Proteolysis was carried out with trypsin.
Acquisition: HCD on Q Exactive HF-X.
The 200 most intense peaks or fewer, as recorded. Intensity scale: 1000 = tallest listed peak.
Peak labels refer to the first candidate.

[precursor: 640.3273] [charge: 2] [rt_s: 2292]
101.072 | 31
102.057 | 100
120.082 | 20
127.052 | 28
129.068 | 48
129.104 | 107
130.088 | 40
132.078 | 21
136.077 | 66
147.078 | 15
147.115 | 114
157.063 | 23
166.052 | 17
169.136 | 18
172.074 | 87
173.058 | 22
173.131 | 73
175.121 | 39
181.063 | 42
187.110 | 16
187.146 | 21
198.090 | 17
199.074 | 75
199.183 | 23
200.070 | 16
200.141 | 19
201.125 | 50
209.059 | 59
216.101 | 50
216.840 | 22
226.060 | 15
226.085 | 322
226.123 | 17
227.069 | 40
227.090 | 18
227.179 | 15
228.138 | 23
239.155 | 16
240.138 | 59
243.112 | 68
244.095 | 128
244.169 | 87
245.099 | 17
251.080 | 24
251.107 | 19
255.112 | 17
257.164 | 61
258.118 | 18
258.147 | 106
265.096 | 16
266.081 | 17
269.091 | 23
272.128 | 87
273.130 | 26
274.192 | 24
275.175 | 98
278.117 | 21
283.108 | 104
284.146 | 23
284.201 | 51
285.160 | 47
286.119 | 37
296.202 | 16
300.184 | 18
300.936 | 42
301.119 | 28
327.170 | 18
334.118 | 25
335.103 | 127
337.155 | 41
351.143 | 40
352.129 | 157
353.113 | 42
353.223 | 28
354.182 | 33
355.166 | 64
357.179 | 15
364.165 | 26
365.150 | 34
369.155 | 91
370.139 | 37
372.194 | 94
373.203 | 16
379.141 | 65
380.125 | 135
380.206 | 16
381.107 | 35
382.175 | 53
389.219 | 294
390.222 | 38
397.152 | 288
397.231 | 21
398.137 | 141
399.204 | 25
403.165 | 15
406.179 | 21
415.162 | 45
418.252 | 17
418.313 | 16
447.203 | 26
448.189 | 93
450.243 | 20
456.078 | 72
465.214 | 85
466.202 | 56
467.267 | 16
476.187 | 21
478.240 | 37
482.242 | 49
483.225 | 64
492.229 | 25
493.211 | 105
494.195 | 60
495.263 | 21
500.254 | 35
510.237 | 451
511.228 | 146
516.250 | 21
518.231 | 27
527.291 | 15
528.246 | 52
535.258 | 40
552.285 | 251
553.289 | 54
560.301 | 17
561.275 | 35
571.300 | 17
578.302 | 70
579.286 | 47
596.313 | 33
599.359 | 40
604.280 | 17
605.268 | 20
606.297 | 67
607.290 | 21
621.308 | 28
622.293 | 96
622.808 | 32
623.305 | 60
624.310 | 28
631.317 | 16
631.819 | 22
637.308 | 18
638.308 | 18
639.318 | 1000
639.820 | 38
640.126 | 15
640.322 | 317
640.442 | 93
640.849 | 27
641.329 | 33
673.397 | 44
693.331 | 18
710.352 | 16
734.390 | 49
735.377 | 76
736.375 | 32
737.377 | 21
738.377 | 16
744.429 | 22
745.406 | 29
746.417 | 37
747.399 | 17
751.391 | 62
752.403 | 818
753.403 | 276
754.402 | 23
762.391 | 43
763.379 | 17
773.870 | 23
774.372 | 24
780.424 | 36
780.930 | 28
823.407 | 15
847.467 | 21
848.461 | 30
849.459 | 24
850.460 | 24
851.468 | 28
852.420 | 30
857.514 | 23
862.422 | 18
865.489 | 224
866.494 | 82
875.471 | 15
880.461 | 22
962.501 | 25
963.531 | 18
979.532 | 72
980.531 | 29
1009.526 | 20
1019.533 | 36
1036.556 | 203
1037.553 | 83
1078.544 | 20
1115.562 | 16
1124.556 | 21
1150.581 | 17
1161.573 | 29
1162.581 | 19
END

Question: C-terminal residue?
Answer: K, lysine.

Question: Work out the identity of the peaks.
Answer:
147.12	y1 +K
275.18	y2 +Q
389.22	y3 +N
552.29	y4 +Y
752.40	y6 +LS
865.49	y7 +L
979.53	y8 +N
1036.56	y9 +G
244.10	b2 +EN
301.12	b3 +G
415.16	b4 +N
528.25	b5 +L
129.10	y1-H2O
130.09	y1-NH3
257.16	y2-H2O
258.15	y2-NH3
372.19	y3-NH3
535.26	y4-NH3
621.31	y5-H2O
622.29	y5-NH3
734.39	y6-H2O
735.38	y6-NH3
848.46	y7-NH3
962.50	y8-NH3
1019.53	y9-NH3
226.09	b2-H2O
227.07	b2-NH3
283.11	b3-H2O
397.15	b4-H2O
398.14	b4-NH3
510.24	b5-H2O
710.35	b7-H2O
102.06	a1
216.10	a2
500.25	a5
631.32	precursor-H2O(2+)
640.32	precursor(2+)
172.07	int. NG
173.13	int. LS-CO
199.18	int. LL-CO
200.14	int. NL-CO
201.13	int. LS
227.18	int. LL
228.14	int. NL
243.11	int. NQ
251.11	int. SY
278.12	int. YN
285.16	int. GNL
286.12	int. NGN
365.15	int. SYN
399.20	int. NGNL
406.18	int. YNQ
493.21	int. SYNQ
101.07	immonium Q
136.08	immonium Y
227.09	b2-H2O 13C
245.10	b2 13C
390.22	y3 13C
553.29	y4 13C
631.82	precursor-H2O(2+) 13C
736.38	y6-NH3 13C
737.38	y6-NH3 13C2
738.38	y6-NH3 13C3
753.40	y6 13C
754.40	y6 13C2
849.46	y7-NH3 13C
850.46	y7-NH3 13C2
866.49	y7 13C
980.53	y8 13C
1037.55	y9 13C

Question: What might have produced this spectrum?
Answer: ENGNLLSYNQK
Reliability: 0.99